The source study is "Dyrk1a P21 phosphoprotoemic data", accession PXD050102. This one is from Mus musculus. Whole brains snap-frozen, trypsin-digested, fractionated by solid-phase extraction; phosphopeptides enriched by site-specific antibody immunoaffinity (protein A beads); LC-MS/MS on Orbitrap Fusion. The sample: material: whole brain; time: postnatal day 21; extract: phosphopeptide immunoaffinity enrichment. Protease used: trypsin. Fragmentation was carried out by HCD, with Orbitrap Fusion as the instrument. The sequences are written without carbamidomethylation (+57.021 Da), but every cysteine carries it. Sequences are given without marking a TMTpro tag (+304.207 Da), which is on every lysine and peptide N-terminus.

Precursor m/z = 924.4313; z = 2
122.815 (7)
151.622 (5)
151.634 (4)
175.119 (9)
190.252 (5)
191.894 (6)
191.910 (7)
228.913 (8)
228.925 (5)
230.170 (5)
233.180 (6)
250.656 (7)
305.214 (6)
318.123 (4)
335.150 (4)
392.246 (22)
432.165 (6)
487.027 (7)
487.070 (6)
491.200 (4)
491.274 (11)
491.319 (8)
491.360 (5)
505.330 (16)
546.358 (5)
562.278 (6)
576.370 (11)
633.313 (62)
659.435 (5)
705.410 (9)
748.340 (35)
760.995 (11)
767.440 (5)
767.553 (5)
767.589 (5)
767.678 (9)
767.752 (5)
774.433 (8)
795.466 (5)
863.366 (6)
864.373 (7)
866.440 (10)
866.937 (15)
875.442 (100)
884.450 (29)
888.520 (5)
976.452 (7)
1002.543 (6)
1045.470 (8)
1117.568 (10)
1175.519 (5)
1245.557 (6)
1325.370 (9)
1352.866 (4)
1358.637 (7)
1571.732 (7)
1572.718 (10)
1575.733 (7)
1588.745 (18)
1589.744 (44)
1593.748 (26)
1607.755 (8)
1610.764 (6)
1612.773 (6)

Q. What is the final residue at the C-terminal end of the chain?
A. Arginine [R].

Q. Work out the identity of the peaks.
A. 175.12 y1 +R, 335.15 y2 +C, 562.28 y4 +LN, 633.31 y5 +A, 748.34 y6 +D, 863.37 y7 +D, 976.45 y8 +I, 392.25 b1 +S, 505.33 b2 +L, 576.37 b3 +A, 705.41 b4 +E, 318.12 y2-NH3, 432.17 y3-NH3, 1045.47 y9-H3PO4, 1245.56 y11-H3PO4, 1358.64 y12-H3PO4, 774.43 b5-H3PO4, 1002.54 b7-H3PO4, 1117.57 b8-H3PO4, 875.44 parent-H3PO4^2+, 305.21 intact tag, 864.37 y7 isotope

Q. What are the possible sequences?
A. SLAES[Phospho]IDDALNCR
Confidence: 0.99

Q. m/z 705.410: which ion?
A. m/z 705.410 represents b4, namely the first 4 residues (SLAE), charge 1+.

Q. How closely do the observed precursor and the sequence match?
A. The calculated m/z is 924.4301, so the error is +1.3 ppm.

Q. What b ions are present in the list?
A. b1, b2, b3 and b4.

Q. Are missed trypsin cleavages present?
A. Zero missed sites.